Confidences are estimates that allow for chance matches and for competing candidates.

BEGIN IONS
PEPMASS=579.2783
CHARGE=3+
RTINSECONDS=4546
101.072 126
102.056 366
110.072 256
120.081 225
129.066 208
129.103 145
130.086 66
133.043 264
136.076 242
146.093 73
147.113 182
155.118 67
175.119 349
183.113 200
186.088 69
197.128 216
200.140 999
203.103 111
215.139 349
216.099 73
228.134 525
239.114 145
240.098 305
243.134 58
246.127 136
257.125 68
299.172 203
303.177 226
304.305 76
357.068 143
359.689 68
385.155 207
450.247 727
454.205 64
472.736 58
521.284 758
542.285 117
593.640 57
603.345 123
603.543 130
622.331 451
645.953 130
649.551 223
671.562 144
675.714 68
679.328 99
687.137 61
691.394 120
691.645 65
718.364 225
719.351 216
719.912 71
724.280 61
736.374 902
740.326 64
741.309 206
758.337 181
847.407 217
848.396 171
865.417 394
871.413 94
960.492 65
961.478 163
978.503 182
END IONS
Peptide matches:
1) NLANSEELENTAFQR (prob. 0.99)
Formula: C72H114N22O28 | Matched intensity: 65% | Backbone bonds with an ion: 10 of 14 | Protein: Doublesex- and mab-3-related transcription factor A1 (DMRTA1, Q5VZB9) | Location: 375-389 | Species: Homo sapiens | Neutral mass: 1734.813 Da | Residues the ladder does not order: N1-L2, N4-E7
Peak labels: 101.072 Imm-Q, 102.056 Imm-E, 120.081 Imm-F, 175.119 y1, 186.088 int(AN), 200.140 a2, 215.139 int(EL-CO), 216.099 int(NT), 228.134 b2, 243.134 int(EL), 299.172 b3, 303.177 y2, 359.689 y6-H2O++, 450.247 y3, 521.284 y4, 622.331 y5, 718.364 y6-H2O, 719.351 y6-NH3, 736.374 y6, 740.326 b7-H2O, 741.309 b7-NH3, 758.337 b7, 847.407 y7-H2O, 848.396 y7-NH3, 865.417 y7, 871.413 b8, 960.492 y8-H2O, 961.478 y8-NH3, 978.503 y8

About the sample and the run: Sample organism: Homo sapiens. Sample details: strain: U2OS; material: cells; method: Q Exactive HF. Protein cleavage by trypsin. Fragmentation | HCD.